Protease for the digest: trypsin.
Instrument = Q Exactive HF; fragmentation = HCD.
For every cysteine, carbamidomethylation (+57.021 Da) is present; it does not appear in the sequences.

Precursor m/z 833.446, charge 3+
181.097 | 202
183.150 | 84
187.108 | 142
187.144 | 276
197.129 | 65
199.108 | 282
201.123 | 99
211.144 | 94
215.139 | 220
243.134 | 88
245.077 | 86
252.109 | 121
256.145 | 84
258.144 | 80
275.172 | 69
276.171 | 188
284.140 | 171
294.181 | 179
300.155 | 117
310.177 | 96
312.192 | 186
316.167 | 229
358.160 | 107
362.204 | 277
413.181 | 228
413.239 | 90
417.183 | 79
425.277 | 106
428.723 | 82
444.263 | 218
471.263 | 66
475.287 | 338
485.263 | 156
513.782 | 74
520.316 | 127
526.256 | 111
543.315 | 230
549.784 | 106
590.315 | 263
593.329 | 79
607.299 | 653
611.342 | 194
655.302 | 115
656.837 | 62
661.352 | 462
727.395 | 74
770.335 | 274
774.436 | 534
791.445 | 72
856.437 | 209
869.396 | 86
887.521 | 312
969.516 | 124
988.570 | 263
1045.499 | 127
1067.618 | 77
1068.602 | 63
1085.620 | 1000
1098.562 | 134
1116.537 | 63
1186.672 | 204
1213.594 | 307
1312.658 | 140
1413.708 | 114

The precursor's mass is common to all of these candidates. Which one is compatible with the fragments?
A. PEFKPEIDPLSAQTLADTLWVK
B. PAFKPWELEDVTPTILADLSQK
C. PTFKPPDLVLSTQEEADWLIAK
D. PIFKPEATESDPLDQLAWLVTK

It's B: PAFKPWELEDVTPTILADLSQK. The matched b and y ions number 0 for A, 25 for B, 1 for C and 4 for D.

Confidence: very high, 99%
Ion assignments:
internal TP-H2O 181.097
internal TI-CO 187.144
internal TI-H2O 197.129
internal TP 199.108
internal VT 201.123
internal TI 215.139
internal EL 243.134
internal ED 245.077
internal PW-CO 256.145
y2-NH3 258.144
y2 275.172
internal FK 276.171
internal PW 284.140
internal PTI-H2O 294.181
internal TPT 300.155
internal PTI 312.192
b3 316.167
internal LED 358.160
y3 362.204
internal PWE 413.181
internal TPTI 413.239
internal PTIL 425.277
b7^2 428.723
b4 444.263
y4 475.287
b8^2 485.263
y10^2 543.315
b9^2 549.784
y5 590.315
b10^2 607.299
internal PTILAD 611.342
b11^2 656.837
y6 661.352
b6 727.395
internal PWELED 770.335
y7 774.436
b7 856.437
y8 887.521
b8 969.516
y9 988.570
y10-H2O 1067.618
y10-NH3 1068.602
y10 1085.620
b9 1098.562
y11 1186.672
b10 1213.594
b11 1312.658
b12 1413.708